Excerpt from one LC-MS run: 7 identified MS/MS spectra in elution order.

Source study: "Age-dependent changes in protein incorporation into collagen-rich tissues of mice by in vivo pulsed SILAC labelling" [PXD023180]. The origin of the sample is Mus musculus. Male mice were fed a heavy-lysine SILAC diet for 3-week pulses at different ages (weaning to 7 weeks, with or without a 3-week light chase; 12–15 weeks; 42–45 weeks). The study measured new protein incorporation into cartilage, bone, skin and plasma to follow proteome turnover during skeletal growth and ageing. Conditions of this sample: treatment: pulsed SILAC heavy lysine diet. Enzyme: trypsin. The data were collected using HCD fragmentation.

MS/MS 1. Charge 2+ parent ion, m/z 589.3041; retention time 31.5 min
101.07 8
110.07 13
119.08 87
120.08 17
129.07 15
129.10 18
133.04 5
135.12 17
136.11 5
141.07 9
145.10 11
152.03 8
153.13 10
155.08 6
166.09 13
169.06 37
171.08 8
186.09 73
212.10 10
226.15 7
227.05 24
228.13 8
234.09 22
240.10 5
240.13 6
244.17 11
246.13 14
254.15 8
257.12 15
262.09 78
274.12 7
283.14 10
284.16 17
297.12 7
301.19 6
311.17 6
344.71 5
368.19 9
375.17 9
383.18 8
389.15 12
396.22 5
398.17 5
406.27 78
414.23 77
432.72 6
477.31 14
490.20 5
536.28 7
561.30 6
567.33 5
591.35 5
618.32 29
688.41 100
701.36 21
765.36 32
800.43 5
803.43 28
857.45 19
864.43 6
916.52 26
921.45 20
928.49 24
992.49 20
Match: TC(cam)LDPNAPGVK(+6)
Reliability: near certain, 99%
Mods: carbamidomethylation on C2 and a heavy SILAC label on K11
Taxon: Mus musculus
Order not fixed by the main ion series: T1-C2, P8-V10
Interpreted peaks:
101.07 8 [?]
110.07 13 [?]
119.08 87 [?]
120.08 17 [?]
129.07 15 [?]
129.10 18 [?]
133.04 5 [C(cam) immonium]
135.12 17 [y1-H2O]
136.11 5 [y1-NH3]
141.07 9 [?]
145.10 11 [?]
152.03 8 [?]
153.13 10 [y1]
155.08 6 [?]
166.09 13 [?]
169.06 37 [?]
171.08 8 [?]
186.09 73 [?]
212.10 10 [?]
226.15 7 [?]
227.05 24 [?]
228.13 8 [?]
234.09 22 [a2]
240.10 5 [?]
240.13 6 [?]
244.17 11 [?]
246.13 14 [?]
254.15 8 [internal-PGV]
257.12 15 [?]
262.09 78 [b2]
274.12 7 [?]
283.14 10 [internal-PNA]
284.16 17 [?]
297.12 7 [?]
301.19 6 [?]
311.17 6 [?]
344.71 5 [y7++]
368.19 9 [?]
375.17 9 [b3]
383.18 8 [?]
389.15 12 [internal-C(cam)LD]
396.22 5 [?]
398.17 5 [internal-DPNA]
406.27 78 [y4]
414.23 77 [?]
432.72 6 [?]
477.31 14 [y5]
490.20 5 [b4]
536.28 7 [internal-PNAPGV]
561.30 6 [?]
567.33 5 [?]
591.35 5 [y6]
618.32 29 [?]
688.41 100 [y7]
701.36 21 [?]
765.36 32 [?]
800.43 5 [?]
803.43 28 [y8]
857.45 19 [?]
864.43 6 [?]
916.52 26 [y9]
921.45 20 [?]
928.49 24 [?]
992.49 20 [?]

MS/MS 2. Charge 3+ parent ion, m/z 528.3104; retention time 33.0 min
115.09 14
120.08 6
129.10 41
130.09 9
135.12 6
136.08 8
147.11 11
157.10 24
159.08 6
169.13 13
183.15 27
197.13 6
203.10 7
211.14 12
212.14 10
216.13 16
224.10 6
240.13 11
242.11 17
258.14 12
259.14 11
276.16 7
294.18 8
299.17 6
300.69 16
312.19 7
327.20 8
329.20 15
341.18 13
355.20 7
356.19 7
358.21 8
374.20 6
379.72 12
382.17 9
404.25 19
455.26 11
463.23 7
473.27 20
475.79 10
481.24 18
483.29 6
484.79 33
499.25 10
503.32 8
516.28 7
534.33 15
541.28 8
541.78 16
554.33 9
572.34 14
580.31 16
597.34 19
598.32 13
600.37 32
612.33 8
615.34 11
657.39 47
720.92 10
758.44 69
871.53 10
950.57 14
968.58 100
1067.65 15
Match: VGTTR(cit)VPLTGPVKEK
Reliability: very likely, 90%
Mods: citrullination on R5
Taxon: Mus musculus
Order not fixed by the main ion series: V1-G2, T4-R5
Interpreted peaks:
115.09 14 [?]
120.08 6 [?]
129.10 41 [a2]
130.09 9 [y1-NH3]
135.12 6 [?]
136.08 8 [?]
147.11 11 [y1]
157.10 24 [b2]
159.08 6 [internal-GT]
169.13 13 [internal-VP-CO]
183.15 27 [internal-PL-CO]
197.13 6 [internal-VP]
203.10 7 [internal-TT]
211.14 12 [internal-PL]
212.14 10 [?]
216.13 16 [?]
224.10 6 [?]
240.13 11 [b3-H2O]
242.11 17 [?]
258.14 12 [b3]
259.14 11 [internal-TR(cit)]
276.16 7 [y2]
294.18 8 [internal-PLT-H2O]
299.17 6 [b6-H2O++]
300.69 16 [y5++]
312.19 7 [internal-PLT]
327.20 8 [?]
329.20 15 [y6++]
341.18 13 [b4-H2O]
355.20 7 [internal-TGPV]
356.19 7 [?]
358.21 8 [internal-TR(cit)V]
374.20 6 [?]
379.72 12 [y7++]
382.17 9 [?]
404.25 19 [y3]
455.26 11 [b9-NH3++]
463.23 7 [?]
473.27 20 [?]
475.79 10 [y9-H2O++]
481.24 18 [?]
483.29 6 [?]
484.79 33 [y9++]
499.25 10 [b5-NH3]
503.32 8 [y4]
516.28 7 [b5]
534.33 15 [y10++]
541.28 8 [?]
541.78 16 [?]
554.33 9 [?]
572.34 14 [?]
580.31 16 [?]
597.34 19 [b6-H2O]
598.32 13 [b6-NH3]
600.37 32 [y5]
612.33 8 [?]
615.34 11 [b6]
657.39 47 [y6]
720.92 10 [?]
758.44 69 [y7]
871.53 10 [y8]
950.57 14 [y9-H2O]
968.58 100 [y9]
1067.65 15 [y10]

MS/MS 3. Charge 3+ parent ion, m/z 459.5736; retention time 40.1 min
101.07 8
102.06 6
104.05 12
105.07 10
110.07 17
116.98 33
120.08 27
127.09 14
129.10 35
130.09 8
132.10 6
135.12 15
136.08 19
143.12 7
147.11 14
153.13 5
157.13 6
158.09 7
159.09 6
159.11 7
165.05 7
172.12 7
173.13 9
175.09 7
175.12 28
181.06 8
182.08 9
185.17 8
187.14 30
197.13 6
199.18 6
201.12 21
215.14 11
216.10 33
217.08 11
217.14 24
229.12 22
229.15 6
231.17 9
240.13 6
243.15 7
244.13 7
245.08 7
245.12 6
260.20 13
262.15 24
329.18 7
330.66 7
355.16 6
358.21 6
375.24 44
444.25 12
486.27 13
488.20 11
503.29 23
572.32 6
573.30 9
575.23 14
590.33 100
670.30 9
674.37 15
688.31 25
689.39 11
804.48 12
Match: DEKDSLVSQLSR
Reliability: near certain, 99%
Mods: none
Taxon: Mus musculus
Peptide ends: one end was not made by the enzyme
Order not fixed by the main ion series: D1-E2, K3-D4
Interpreted peaks:
101.07 8 [Q immonium]
102.06 6 [E immonium]
104.05 12 [?]
105.07 10 [?]
110.07 17 [?]
116.98 33 [?]
120.08 27 [?]
127.09 14 [?]
129.10 35 [?]
130.09 8 [?]
132.10 6 [?]
135.12 15 [?]
136.08 19 [?]
143.12 7 [?]
147.11 14 [?]
153.13 5 [?]
157.13 6 [?]
158.09 7 [y1-NH3]
159.09 6 [?]
159.11 7 [?]
165.05 7 [?]
172.12 7 [?]
173.13 9 [?]
175.09 7 [?]
175.12 28 [y1]
181.06 8 [?]
182.08 9 [?]
185.17 8 [?]
187.14 30 [?]
197.13 6 [?]
199.18 6 [?]
201.12 21 [?]
215.14 11 [?]
216.10 33 [?]
217.08 11 [a2]
217.14 24 [?]
229.12 22 [?]
229.15 6 [?]
231.17 9 [?]
240.13 6 [?]
243.15 7 [y4-H2O++]
244.13 7 [?]
245.08 7 [b2]
245.12 6 [y2-NH3]
260.20 13 [?]
262.15 24 [y2]
329.18 7 [internal-SQL]
330.66 7 [?]
355.16 6 [b3-H2O]
358.21 6 [y3-NH3]
375.24 44 [y3]
444.25 12 [internal-KDSL]
486.27 13 [y4-NH3]
488.20 11 [b4]
503.29 23 [y4]
572.32 6 [y5-H2O]
573.30 9 [y5-NH3]
575.23 14 [b5]
590.33 100 [y5]
670.30 9 [b6-H2O]
674.37 15 [?]
688.31 25 [b6]
689.39 11 [y6]
804.48 12 [?]

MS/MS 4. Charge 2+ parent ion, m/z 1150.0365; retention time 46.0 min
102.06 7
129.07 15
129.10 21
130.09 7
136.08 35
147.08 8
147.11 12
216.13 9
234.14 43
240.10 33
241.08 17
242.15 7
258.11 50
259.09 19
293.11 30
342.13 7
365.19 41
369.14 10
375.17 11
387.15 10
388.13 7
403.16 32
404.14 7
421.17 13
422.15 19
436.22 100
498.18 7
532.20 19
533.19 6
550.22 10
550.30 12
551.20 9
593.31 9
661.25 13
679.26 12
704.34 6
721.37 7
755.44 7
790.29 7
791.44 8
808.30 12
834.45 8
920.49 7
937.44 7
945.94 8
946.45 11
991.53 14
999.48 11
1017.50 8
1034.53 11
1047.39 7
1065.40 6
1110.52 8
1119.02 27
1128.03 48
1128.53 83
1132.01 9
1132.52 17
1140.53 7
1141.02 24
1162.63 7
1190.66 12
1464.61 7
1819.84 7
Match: EQYEEEQEAKAELQ(deam)RAMSK picked at isotope +1
Reliability: very likely, 90%
Mods: deamidation on Q14
Order not fixed by the main ion series: E1-Q2, Q7-E8, A11-E12, Q14-R15
Interpreted peaks:
102.06 7 [a1]
129.07 15 [?]
129.10 21 [y1-H2O]
130.09 7 [y1-NH3]
136.08 35 [Y immonium]
147.08 8 [?]
147.11 12 [y1]
216.13 9 [y2-H2O]
234.14 43 [y2]
240.10 33 [b2-H2O]
241.08 17 [b2-NH3]
242.15 7 [?]
258.11 50 [b2]
259.09 19 [internal-EE]
293.11 30 [internal-YE]
342.13 7 [?]
365.19 41 [y3]
369.14 10 [internal-EEQ-H2O]
375.17 11 [?]
387.15 10 [internal-EEQ]
388.13 7 [internal-EEE]
403.16 32 [b3-H2O]
404.14 7 [b3-NH3]
421.17 13 [b3]
422.15 19 [internal-YEE]
436.22 100 [y4]
498.18 7 [?]
532.20 19 [b4-H2O]
533.19 6 [b4-NH3]
550.22 10 [b4]
550.30 12 [?]
551.20 9 [internal-YEEE]
593.31 9 [?]
661.25 13 [b5-H2O]
679.26 12 [b5]
704.34 6 [y6-NH3]
721.37 7 [y6]
755.44 7 [?]
790.29 7 [b6-H2O]
791.44 8 [?]
808.30 12 [b6]
834.45 8 [y7]
920.49 7 [?]
937.44 7 [?]
945.94 8 [?]
946.45 11 [?]
991.53 14 [?]
999.48 11 [?]
1017.50 8 [y9-NH3]
1034.53 11 [y9]
1047.39 7 [b8-H2O]
1065.40 6 [b8]
1110.52 8 [?]
1119.02 27 [?]
1128.03 48 [?]
1128.53 83 [?]
1132.01 9 [?]
1132.52 17 [?]
1140.53 7 [parent-H2O++]
1141.02 24 [parent-NH3++]
1162.63 7 [y10]
1190.66 12 [?]
1464.61 7 [b12]
1819.84 7 [?]

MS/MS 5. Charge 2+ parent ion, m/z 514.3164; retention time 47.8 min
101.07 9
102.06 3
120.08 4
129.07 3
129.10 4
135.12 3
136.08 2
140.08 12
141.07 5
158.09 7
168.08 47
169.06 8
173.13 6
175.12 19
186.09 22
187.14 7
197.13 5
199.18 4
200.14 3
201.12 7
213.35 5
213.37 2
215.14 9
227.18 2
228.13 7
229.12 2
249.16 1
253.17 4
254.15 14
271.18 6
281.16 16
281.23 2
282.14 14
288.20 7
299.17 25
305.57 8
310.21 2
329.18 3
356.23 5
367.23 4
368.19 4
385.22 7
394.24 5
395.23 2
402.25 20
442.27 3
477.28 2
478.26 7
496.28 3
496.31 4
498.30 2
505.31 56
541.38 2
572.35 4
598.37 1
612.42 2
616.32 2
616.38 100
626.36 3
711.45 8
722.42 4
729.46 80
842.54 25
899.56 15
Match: QGILTLNIR
Reliability: near certain, 99%
Mods: none
Taxon: Mus musculus
Peptide ends: one end was not made by the enzyme
Order not fixed by the main ion series: T5-L6
Interpreted peaks:
101.07 9 [a1]
102.06 3 [?]
120.08 4 [?]
129.07 3 [?]
129.10 4 [?]
135.12 3 [?]
136.08 2 [?]
140.08 12 [?]
141.07 5 [?]
158.09 7 [a2]
168.08 47 [b2-H2O]
169.06 8 [b2-NH3]
173.13 6 [?]
175.12 19 [y1]
186.09 22 [b2]
187.14 7 [internal-LT-CO]
197.13 5 [internal-LT-H2O]
199.18 4 [internal-IL-CO]
200.14 3 [internal-LN-CO]
201.12 7 [?]
213.35 5 [?]
213.37 2 [?]
215.14 9 [internal-LT]
227.18 2 [internal-IL]
228.13 7 [internal-LN]
229.12 2 [?]
249.16 1 [?]
253.17 4 [?]
254.15 14 [?]
271.18 6 [a3]
281.16 16 [b3-H2O]
281.23 2 [?]
282.14 14 [b3-NH3]
288.20 7 [y2]
299.17 25 [b3]
305.57 8 [?]
310.21 2 [?]
329.18 3 [internal-TLN]
356.23 5 [y6-H2O++]
367.23 4 [?]
368.19 4 [?]
385.22 7 [y3-NH3]
394.24 5 [b4-H2O]
395.23 2 [b4-NH3]
402.25 20 [y3]
442.27 3 [internal-LTLN]
477.28 2 [?]
478.26 7 [?]
496.28 3 [b5-NH3]
496.31 4 [?]
498.30 2 [y4-NH3]
505.31 56 [parent-H2O++]
541.38 2 [?]
572.35 4 [?]
598.37 1 [y5-H2O]
612.42 2 [?]
616.32 2 [?]
616.38 100 [y5]
626.36 3 [?]
711.45 8 [y6-H2O]
722.42 4 [b7-H2O]
729.46 80 [y6]
842.54 25 [y7]
899.56 15 [y8]

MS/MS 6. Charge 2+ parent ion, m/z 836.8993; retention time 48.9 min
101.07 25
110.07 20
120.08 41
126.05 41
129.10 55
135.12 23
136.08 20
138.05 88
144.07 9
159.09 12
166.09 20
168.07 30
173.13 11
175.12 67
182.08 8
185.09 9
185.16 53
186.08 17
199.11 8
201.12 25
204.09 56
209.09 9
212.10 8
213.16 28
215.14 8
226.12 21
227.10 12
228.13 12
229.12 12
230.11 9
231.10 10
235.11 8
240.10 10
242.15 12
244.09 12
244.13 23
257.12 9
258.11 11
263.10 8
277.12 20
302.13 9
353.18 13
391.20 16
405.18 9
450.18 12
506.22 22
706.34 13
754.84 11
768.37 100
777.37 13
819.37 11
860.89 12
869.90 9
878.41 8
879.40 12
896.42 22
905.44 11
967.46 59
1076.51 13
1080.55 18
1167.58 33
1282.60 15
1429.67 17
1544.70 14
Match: KDFDSLAQPSFFDR
Reliability: near certain, 99%
Mods: none
Taxon: Mus musculus
Peptide ends: one end was not made by the enzyme
Order not fixed by the main ion series: P9-D13
Interpreted peaks:
101.07 25 [Q immonium]
110.07 20 [?]
120.08 41 [F immonium]
126.05 41 [?]
129.10 55 [?]
135.12 23 [?]
136.08 20 [?]
138.05 88 [?]
144.07 9 [?]
159.09 12 [?]
166.09 20 [?]
168.07 30 [?]
173.13 11 [?]
175.12 67 [y1]
182.08 8 [?]
185.09 9 [?]
185.16 53 [?]
186.08 17 [?]
199.11 8 [?]
201.12 25 [?]
204.09 56 [?]
209.09 9 [?]
212.10 8 [?]
213.16 28 [?]
215.14 8 [?]
226.12 21 [b2-H2O]
227.10 12 [b2-NH3]
228.13 12 [?]
229.12 12 [?]
230.11 9 [?]
231.10 10 [?]
235.11 8 [?]
240.10 10 [?]
242.15 12 [?]
244.09 12 [?]
244.13 23 [b2]
257.12 9 [?]
258.11 11 [?]
263.10 8 [?]
277.12 20 [?]
302.13 9 [?]
353.18 13 [?]
391.20 16 [b3]
405.18 9 [?]
450.18 12 [?]
506.22 22 [b4]
706.34 13 [b6]
754.84 11 [?]
768.37 100 [y6]
777.37 13 [b7]
819.37 11 [?]
860.89 12 [?]
869.90 9 [?]
878.41 8 [y7-H2O]
879.40 12 [y7-NH3]
896.42 22 [y7]
905.44 11 [b8]
967.46 59 [y8]
1076.51 13 [?]
1080.55 18 [y9]
1167.58 33 [y10]
1282.60 15 [y11]
1429.67 17 [y12]
1544.70 14 [y13]

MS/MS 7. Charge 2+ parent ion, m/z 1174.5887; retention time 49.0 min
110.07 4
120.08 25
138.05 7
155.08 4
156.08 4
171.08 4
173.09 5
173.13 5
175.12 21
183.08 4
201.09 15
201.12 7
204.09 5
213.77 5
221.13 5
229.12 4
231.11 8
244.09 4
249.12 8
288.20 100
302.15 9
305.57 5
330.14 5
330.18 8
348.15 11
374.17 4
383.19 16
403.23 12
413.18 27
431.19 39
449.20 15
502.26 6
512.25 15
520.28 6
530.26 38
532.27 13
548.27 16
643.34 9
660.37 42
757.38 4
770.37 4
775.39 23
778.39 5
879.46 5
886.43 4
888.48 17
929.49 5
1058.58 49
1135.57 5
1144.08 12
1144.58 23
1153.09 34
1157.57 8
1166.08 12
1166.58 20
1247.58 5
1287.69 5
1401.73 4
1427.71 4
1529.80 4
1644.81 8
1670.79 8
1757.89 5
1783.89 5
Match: EAFTVIDQNR(cit)DGIIDKEDLR
Reliability: very likely, 95%
Mods: citrullination on R10
Order not fixed by the main ion series: E1-A2, I6-D11, G12-I13
Interpreted peaks:
110.07 4 [?]
120.08 25 [F immonium]
138.05 7 [?]
155.08 4 [?]
156.08 4 [?]
171.08 4 [?]
173.09 5 [a2]
173.13 5 [internal-TV-CO]
175.12 21 [y1]
183.08 4 [b2-H2O]
201.09 15 [b2]
201.12 7 [internal-TV]
204.09 5 [?]
213.77 5 [?]
221.13 5 [internal-FT-CO]
229.12 4 [internal-ID]
231.11 8 [internal-FT-H2O]
244.09 4 [internal-DQ]
249.12 8 [internal-FT]
288.20 100 [y2]
302.15 9 [?]
305.57 5 [?]
330.14 5 [b3-H2O]
330.18 8 [?]
348.15 11 [b3]
374.17 4 [?]
383.19 16 [?]
403.23 12 [y3]
413.18 27 [?]
431.19 39 [b4-H2O]
449.20 15 [b4]
502.26 6 [?]
512.25 15 [?]
520.28 6 [a5]
530.26 38 [b5-H2O]
532.27 13 [y4]
548.27 16 [b5]
643.34 9 [b6-H2O]
660.37 42 [y5]
757.38 4 [y6-H2O]
770.37 4 [?]
775.39 23 [y6]
778.39 5 [b14-H2O++]
879.46 5 [?]
886.43 4 [b8-H2O]
888.48 17 [y7]
929.49 5 [?]
1058.58 49 [y9]
1135.57 5 [?]
1144.08 12 [?]
1144.58 23 [?]
1153.09 34 [?]
1157.57 8 [?]
1166.08 12 [parent-NH3++]
1166.58 20 [parent-NH3++ 13C]
1247.58 5 [?]
1287.69 5 [?]
1401.73 4 [?]
1427.71 4 [y12-NH3]
1529.80 4 [?]
1644.81 8 [?]
1670.79 8 [b15-H2O]
1757.89 5 [?]
1783.89 5 [?]